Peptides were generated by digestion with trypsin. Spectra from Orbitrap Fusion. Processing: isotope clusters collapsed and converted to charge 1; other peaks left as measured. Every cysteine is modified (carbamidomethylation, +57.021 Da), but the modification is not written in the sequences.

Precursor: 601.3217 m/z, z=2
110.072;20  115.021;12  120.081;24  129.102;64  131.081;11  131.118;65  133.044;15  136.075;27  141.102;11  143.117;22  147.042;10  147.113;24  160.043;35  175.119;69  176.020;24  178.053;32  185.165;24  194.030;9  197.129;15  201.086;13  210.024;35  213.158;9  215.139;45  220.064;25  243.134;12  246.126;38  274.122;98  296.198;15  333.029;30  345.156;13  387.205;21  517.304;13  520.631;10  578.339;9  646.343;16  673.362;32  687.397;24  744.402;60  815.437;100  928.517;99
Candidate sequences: {"LCLAAAEIAGGR": "90%"}
Elemental formula: C50H88N16O16S
Theoretical neutral mass: 1200.6285 Da
Cleavages seen: 5 of 11
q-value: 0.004
Precursor neutral mass: 1200.629 Da
Order taken from the database: L1-C2, A6-G11
Fragment annotation:
110.072;20(unassigned)  115.021;12(unassigned)  120.081;24(unassigned)  129.102;64(unassigned)  131.081;11(unassigned)  131.118;65(unassigned)  133.044;15(imm C(cam))  136.075;27(unassigned)  141.102;11(unassigned)  143.117;22(unassigned)  147.042;10(unassigned)  147.113;24(unassigned)  160.043;35(unassigned)  175.119;69(y1)  176.020;24(unassigned)  178.053;32(unassigned)  185.165;24(unassigned)  194.030;9(unassigned)  197.129;15(unassigned)  201.086;13(AE internal)  210.024;35(unassigned)  213.158;9(unassigned)  215.139;45(EI-CO internal)  220.064;25(unassigned)  243.134;12(EI internal)  246.126;38(a2)  274.122;98(b2)  296.198;15(unassigned)  333.029;30(unassigned)  345.156;13(unassigned)  387.205;21(b3)  517.304;13(unassigned)  520.631;10(unassigned)  578.339;9(unassigned)  646.343;16(unassigned)  673.362;32(y7)  687.397;24(unassigned)  744.402;60(y8)  815.437;100(y9)  928.517;99(y10)